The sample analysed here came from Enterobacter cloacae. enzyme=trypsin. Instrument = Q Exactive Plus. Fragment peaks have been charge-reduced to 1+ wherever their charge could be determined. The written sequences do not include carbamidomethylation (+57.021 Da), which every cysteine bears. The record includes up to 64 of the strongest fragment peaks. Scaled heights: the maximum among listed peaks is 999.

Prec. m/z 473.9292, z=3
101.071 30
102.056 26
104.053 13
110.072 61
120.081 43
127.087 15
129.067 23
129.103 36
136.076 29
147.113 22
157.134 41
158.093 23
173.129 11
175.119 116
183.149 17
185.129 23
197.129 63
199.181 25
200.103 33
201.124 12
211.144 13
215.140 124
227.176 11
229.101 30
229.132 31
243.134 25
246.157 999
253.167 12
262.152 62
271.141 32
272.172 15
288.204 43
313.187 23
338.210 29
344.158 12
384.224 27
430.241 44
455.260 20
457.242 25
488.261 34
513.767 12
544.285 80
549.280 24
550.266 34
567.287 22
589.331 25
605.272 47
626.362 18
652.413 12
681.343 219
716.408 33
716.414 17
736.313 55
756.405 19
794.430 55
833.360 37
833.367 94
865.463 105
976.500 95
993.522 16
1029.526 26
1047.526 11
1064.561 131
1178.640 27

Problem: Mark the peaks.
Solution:
681.343 y6
1064.561 y10
215.140 a2
175.119 y1
865.463 y8
976.500 y9-NH3
544.285 y5
110.072 imm H
794.430 y7
430.241 y4
488.261 y9-H2O++
271.141 internal AQA
101.071 imm Q
338.210 b3-H2O
384.224 internal LAQA
102.056 a1
243.134 b2
589.331 y11++
158.093 y1-NH3
313.187 internal LAQ
993.522 y9
272.172 y2
1047.526 y10-NH3

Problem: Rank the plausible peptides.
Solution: {"EILAQAIHNASPR": 0.99}

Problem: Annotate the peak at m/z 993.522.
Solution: m/z 993.522, ion y9, the last 9 residues (QAIHNASPR), charge 1+.

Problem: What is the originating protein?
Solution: Two-component system response regulator GlrR (glrR, A0AA42QUZ6), residues 172 to 184; it is shared, with other genes numbering 6.

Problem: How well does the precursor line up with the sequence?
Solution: The theoretical m/z is 473.9283, which gives an error of +1.9 ppm.